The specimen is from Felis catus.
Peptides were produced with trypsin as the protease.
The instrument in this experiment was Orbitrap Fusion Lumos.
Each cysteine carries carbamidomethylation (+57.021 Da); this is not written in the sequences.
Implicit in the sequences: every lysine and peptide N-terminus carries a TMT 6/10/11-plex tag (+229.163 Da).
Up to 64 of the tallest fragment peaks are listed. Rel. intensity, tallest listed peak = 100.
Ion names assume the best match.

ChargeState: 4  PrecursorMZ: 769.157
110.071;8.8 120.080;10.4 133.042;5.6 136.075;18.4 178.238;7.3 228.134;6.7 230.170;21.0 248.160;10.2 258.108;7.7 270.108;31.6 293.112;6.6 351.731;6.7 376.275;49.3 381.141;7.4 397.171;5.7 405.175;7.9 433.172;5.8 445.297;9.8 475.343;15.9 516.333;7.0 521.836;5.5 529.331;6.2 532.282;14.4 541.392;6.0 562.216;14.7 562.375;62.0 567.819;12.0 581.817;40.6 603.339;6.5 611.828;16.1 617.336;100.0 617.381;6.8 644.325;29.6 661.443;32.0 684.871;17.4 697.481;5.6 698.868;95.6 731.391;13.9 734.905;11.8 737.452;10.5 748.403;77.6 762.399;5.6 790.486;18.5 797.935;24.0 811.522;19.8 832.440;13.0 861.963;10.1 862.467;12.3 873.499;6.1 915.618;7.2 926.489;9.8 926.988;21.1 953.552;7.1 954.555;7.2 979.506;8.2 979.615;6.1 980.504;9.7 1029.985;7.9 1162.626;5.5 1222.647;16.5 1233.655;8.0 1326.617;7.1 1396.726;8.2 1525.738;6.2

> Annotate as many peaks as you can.
Imm-C(cam) at 133.042, Imm-Y at 136.075, internal VQ at 228.134, cleaved tag at 230.170, internal QE at 258.108, internal PGD at 270.108, internal YE at 293.112, b(2)^2 at 351.731, y(1) at 376.275, internal PGDY at 433.172, y(2) at 475.343, b(6)^2 at 532.282, internal PGDYE at 562.216, y(3) at 562.375, b(7)^2 at 581.817, y(9)^2 at 611.828, b(8)^2 at 617.336, y(4) at 661.443, b(9)^2 at 698.868, b(10)^2 at 748.403, y(5) at 790.486, b(11)^2 at 797.935, b(12)^2 at 861.963, b(12)^2+i at 862.467, b(13)^2 at 926.489, b(13)^2+i at 926.988, y(6) at 953.552, y(6)+i at 954.555, b(7) at 1162.626, y(9) at 1222.647, b(8) at 1233.655, b(9) at 1396.726

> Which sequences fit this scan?
KDGSCGVAYVVQEPGDYEVSVK (0.99)

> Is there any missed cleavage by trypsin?
The missed-cleavage count is 1, with no cut after K1.